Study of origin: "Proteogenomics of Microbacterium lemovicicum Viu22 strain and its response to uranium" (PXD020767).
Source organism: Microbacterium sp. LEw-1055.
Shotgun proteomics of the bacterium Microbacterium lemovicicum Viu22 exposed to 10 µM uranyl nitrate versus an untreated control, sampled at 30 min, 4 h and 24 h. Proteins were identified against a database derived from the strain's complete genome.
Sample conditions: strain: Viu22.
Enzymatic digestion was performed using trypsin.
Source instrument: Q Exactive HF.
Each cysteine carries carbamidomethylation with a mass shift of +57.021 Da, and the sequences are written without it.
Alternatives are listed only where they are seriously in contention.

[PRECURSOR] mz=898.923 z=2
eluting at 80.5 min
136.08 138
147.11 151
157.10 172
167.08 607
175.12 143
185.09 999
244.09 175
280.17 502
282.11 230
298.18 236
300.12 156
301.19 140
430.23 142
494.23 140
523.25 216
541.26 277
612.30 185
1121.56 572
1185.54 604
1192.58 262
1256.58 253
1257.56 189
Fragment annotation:
147.11,y1
494.23,y4
1185.54,y10
1256.58,y11
244.09,b3
541.26,b6
612.30,b7
301.19,y3-CH4SO
430.23,y4-CH4SO
1192.58,y11-CH4SO
523.25,b6-H2O
280.17,internal PSL-H2O
282.11,internal DPS-H2O
298.18,internal PSL
300.12,internal DPS
Candidate: GADPSLASSEFLQEAM(ox)K [fairly high]
Mods: oxidation on M16; Elemental formula: C76H121N19O29S; Matched intensity: 57%; Bond coverage: 5 of 16; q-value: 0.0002; Observed mass: 1795.831 Da; Order taken from the database: G1-D3, P4-L6, S8-Q13, E14-M16